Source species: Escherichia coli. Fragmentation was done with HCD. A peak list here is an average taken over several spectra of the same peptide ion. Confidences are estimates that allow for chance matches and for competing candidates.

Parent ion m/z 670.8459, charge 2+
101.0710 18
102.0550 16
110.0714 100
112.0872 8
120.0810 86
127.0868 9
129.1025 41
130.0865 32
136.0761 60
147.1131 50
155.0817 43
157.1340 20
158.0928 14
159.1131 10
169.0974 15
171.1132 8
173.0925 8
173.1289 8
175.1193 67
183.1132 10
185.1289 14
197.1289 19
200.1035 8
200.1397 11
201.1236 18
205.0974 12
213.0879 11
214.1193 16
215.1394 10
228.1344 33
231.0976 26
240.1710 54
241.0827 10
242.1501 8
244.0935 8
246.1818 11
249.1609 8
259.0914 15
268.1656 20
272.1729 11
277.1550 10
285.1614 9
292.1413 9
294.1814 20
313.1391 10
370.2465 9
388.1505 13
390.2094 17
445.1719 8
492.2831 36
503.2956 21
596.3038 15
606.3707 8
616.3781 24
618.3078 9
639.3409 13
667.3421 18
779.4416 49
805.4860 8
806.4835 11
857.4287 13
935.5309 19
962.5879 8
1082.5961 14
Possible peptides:
* EEFGVYLIASGR	0.99
Calculated monoisotopic mass: 1339.6772 Da
Backbone bonds with an ion: 7 of 11
Protein: Aromatic-amino-acid aminotransferase (tyrB, P04693)
Species: Escherichia coli
Order taken from the database: G4-V5, A9-G11
Labelled peaks: 102.0550 a_1 | 112.0872 Imm-R-NH3 | 120.0810 Imm-F | 136.0761 Imm-Y | 158.0928 y_1-NH3 | 175.1193 y_1 | 231.0976 a_2 | 241.0827 b_2-H2O | 259.0914 b_2 | 388.1505 b_3-H2O | 390.2094 y_4 | 445.1719 b_4-H2O | 503.2956 y_5 | 616.3781 y_6 | 779.4416 y_7 | 935.5309 y_9 | 1082.5961 y_10